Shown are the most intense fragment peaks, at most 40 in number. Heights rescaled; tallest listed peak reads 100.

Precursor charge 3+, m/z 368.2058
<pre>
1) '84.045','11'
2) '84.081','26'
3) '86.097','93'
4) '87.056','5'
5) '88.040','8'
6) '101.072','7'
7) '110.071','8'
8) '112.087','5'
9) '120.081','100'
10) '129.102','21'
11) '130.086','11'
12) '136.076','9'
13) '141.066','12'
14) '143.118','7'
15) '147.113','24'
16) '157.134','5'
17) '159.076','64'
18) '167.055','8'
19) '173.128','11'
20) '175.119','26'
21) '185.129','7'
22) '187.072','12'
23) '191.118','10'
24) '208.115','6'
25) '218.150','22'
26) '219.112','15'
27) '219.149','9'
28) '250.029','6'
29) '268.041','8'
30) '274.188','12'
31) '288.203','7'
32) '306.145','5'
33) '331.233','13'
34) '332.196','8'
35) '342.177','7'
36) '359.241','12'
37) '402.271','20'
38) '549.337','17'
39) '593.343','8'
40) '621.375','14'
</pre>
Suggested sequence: VNQPASFAIR (prob. 95%)
Chemical formula: C49H79N15O14
Precursor error: +2.2 ppm
Intensity explained: 44%
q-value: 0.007
Source protein: Filamin-B (FLNB, O75369)
Organism: Homo sapiens
Precursor neutral mass: 1101.596 Da
Peak identities: immonium Q-NH3 84.045, immonium L/I 86.097, immonium N 87.056, immonium Q 101.072, immonium R-NH3 112.087, immonium F 120.081, y1 175.119, y2 288.203, ASF internal 306.145, FAI internal 332.196, b3 342.177, y3 359.241, y5 593.343

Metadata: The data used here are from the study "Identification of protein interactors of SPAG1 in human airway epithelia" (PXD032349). Sample origin: Homo sapiens. Digestion was done with trypsin. MS instrument: Q Exactive HF | fragmentation: HCD.